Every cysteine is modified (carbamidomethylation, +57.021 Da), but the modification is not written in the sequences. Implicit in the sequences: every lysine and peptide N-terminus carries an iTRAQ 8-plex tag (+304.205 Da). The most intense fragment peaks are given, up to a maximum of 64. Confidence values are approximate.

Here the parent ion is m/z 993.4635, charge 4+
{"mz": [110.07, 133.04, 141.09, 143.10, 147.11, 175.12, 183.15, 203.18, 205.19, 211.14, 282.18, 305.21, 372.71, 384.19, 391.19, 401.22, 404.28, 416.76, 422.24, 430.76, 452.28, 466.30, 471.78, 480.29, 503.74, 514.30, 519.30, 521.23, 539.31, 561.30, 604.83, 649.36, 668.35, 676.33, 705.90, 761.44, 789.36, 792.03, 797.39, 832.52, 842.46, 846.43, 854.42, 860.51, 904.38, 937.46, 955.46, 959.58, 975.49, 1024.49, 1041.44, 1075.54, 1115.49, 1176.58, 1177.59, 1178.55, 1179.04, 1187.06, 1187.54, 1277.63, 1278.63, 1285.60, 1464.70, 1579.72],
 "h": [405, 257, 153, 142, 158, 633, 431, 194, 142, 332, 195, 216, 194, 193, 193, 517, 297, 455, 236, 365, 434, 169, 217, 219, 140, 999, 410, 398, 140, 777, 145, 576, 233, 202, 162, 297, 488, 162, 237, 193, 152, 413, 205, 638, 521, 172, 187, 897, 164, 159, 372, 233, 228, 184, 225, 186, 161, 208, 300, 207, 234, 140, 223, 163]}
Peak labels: 175.12: y1; 401.22: y3; 514.30: y4; 789.36: y6; 904.38: y7; 1041.44: y8; 521.23: y8++; 1187.06: y19++; 452.28: b1; 539.31: b2; 668.35: b3; 797.39: b4; 854.42: b5; 955.46: b6; 1115.49: b7; 1285.60: b9; 384.19: y3-NH3; 937.46: b6-H2O; 1176.58: b18-H2O++; 391.19: INY internal; 110.07: Imm-H; 133.04: Imm-C(cam)
Assignment: FSEEGTCVAVVDQRPINYCETGLHDCDIPER
Posterior probability: 99%
Molecular formula: C160[13C]7H260N47[15N]O58S3
Intensity explained: 39%
Cleavages seen: 15 of 30
Residues the ladder does not order: V8-A9, V10-D12, Q13-L23, C26-D27, P29-E30

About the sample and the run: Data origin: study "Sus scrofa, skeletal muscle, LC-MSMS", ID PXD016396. Origin (species): Sus scrofa domesticus. Experimental condition: run type: fraction series; strain: Duroc x Landrace x Large White crossbred; material: longissimus dorsi skeletal muscle; multiplexed diets: control (1.31% lysine), lysine deficiency (0.83% lysine), lysine rescue, pooled reference; fraction: 10. Digestion protease: trypsin. The spectra come from Orbitrap Fusion, and fragmentation was by HCD.